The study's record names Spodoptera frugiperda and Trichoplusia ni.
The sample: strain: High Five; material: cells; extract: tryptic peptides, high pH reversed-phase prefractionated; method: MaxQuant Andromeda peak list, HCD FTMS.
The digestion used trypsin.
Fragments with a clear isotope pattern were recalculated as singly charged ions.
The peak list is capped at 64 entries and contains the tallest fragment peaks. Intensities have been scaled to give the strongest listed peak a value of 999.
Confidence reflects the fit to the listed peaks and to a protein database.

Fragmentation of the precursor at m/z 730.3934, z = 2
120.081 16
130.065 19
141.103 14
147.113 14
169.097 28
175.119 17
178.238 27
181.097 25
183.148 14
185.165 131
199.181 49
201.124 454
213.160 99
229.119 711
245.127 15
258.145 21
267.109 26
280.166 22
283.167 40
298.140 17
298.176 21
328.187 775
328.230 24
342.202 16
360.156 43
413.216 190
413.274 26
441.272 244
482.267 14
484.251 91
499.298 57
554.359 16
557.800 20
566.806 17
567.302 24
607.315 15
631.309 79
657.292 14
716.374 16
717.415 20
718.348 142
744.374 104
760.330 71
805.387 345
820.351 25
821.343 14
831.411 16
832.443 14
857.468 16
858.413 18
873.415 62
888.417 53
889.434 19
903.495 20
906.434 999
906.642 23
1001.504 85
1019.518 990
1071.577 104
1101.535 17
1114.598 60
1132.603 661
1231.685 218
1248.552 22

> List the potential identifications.
DIVILTSSFAHEK 0.99

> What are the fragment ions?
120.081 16 imm. F
130.065 19 ?
141.103 14 ?
147.113 14 y1
169.097 28 ?
175.119 17 ?
178.238 27 ?
181.097 25 ?
183.148 14 ?
185.165 131 int(IV-CO)
199.181 49 ?
201.124 454 a2
213.160 99 int(IV)
229.119 711 b2
245.127 15 ?
258.145 21 y2-H2O
267.109 26 int(HE)
280.166 22 ?
283.167 40 ?
298.140 17 ?
298.176 21 ?
328.187 775 b3
328.230 24 ?
342.202 16 ?
360.156 43 ?
413.216 190 y3
413.274 26 a4
441.272 244 b4
482.267 14 ?
484.251 91 y4
499.298 57 ?
554.359 16 b5
557.800 20 y10-H2O^2
566.806 17 y10^2
567.302 24 ?
607.315 15 ?
631.309 79 ?
657.292 14 ?
716.374 16 ?
717.415 20 ?
718.348 142 y6
744.374 104 ?
760.330 71 ?
805.387 345 y7
820.351 25 ?
821.343 14 ?
831.411 16 ?
832.443 14 ?
857.468 16 ?
858.413 18 ?
873.415 62 ?
888.417 53 y8-H2O
889.434 19 ?
903.495 20 ?
906.434 999 y8
906.642 23 ?
1001.504 85 y9-H2O
1019.518 990 y9
1071.577 104 ?
1101.535 17 ?
1114.598 60 y10-H2O
1132.603 661 y10
1231.685 218 ?
1248.552 22 ?

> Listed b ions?
b2, b3, b4 and b5.